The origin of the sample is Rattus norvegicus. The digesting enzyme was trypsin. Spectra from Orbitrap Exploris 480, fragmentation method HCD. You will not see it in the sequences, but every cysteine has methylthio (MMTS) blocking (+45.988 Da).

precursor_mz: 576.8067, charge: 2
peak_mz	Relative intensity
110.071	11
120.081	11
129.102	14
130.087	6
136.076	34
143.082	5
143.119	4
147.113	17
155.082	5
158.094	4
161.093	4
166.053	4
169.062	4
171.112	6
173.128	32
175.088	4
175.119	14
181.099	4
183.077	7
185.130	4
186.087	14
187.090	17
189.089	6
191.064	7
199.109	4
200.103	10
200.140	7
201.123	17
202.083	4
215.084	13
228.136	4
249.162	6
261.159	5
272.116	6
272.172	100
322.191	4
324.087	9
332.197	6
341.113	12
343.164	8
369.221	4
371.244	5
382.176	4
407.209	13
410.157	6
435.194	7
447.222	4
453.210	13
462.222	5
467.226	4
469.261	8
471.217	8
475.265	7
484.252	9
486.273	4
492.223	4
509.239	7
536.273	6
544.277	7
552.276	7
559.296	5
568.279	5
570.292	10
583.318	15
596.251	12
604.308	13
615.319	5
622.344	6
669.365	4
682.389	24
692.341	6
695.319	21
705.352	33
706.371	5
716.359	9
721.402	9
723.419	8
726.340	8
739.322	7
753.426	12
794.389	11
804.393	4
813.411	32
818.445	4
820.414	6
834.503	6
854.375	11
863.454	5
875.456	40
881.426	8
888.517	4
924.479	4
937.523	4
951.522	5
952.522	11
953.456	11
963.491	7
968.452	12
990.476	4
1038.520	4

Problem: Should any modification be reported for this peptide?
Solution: None to report.

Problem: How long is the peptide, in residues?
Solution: A total of 12 residues.

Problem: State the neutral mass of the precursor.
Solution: 1151.599 Da, where the mass equals 2 times (m/z − 1.00728).

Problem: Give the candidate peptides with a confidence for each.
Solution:
  SGGPTAVVPDPR (prob. 99%)

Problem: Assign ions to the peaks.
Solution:
| m/z | ion |
|---|---|
| 158.094 | y1-NH3 |
| 175.119 | y1 |
| 202.083 | b3 |
| 272.172 | y2 |
| 382.176 | b5-H2O |
| 453.210 | b6-H2O |
| 467.226 | y4-NH3 |
| 471.217 | b6 |
| 484.252 | y4 |
| 552.276 | b7-H2O |
| 570.292 | b7 |
| 583.318 | y5 |
| 669.365 | b8 |
| 682.389 | y6 |
| 753.426 | y7 |
| 881.426 | b10 |
| 951.522 | y9 |

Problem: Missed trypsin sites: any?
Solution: None.